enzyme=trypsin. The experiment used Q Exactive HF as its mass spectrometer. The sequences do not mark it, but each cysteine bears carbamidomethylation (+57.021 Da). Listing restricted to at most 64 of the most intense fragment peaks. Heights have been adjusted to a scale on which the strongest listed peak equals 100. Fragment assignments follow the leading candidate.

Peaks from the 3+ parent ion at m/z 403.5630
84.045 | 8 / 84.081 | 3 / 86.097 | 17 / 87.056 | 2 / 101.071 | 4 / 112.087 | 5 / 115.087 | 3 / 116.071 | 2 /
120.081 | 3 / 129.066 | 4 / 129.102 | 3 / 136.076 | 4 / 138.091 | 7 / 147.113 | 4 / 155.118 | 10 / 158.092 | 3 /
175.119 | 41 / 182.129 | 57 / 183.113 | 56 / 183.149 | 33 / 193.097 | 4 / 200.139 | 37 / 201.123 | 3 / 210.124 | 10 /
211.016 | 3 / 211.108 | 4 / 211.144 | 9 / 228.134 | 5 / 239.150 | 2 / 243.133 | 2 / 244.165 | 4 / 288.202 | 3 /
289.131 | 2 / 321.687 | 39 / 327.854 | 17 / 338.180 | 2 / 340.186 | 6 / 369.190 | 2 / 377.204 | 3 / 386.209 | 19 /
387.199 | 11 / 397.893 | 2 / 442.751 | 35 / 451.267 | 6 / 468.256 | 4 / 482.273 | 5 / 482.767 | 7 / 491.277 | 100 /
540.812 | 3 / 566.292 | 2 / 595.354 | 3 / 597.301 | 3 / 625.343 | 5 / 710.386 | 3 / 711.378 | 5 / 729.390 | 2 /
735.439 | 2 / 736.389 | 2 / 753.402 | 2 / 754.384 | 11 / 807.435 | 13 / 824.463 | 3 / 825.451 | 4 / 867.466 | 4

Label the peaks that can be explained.
- 175.12: y1 +R
- 387.20: y3 +PD
- 321.69: y5 2+ +VR
- 386.21: y6 2+ +E
- 442.75: y7 2+ +I
- 491.28: y8 2+ +P
- 327.85: y8 3+
- 540.81: y9 2+ +V
- 228.13: b2 +QV
- 158.09: y1-NH3
- 369.19: y3-H2O
- 625.34: y5-NH3
- 753.40: y6-H2O
- 754.38: y6-NH3
- 377.20: y6-H2O 2+
- 867.47: y7-NH3
- 482.27: y8-H2O 2+
- 482.77: y8-NH3 2+
- 210.12: b2-H2O
- 211.11: b2-NH3
- 451.27: b8-H2O 2+
- 101.07: a1
- 200.14: a2
- 183.15: internal PI-CO
- 211.14: internal PI
- 243.13: internal IE
- 340.19: internal PIE
- 468.26: internal VRPD
- 595.35: internal PIEVR
- 84.05: imm(E-H2O)
- 86.10: imm(L/I)
- 112.09: imm(R-NH3)

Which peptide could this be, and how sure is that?
QVPIEVRPDR - 99%